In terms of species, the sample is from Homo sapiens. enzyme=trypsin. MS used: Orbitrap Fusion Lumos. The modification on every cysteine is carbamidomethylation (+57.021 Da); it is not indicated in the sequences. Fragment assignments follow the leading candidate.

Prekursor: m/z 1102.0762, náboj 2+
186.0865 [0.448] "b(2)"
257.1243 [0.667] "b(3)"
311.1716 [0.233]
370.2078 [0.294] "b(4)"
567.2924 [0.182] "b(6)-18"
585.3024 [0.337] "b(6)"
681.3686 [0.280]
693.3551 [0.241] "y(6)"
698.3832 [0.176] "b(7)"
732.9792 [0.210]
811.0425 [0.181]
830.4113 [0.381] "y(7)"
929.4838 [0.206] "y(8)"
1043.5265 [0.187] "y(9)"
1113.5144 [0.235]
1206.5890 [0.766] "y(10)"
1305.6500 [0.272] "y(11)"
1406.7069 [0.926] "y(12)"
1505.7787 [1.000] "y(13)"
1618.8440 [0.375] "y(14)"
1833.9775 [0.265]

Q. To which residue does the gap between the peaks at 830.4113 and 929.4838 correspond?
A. The gap is 99.0725, which matches valine (V), residue mass 99.0684.

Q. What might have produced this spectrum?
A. NAALNTIVTVYNVHGDQVFK 99%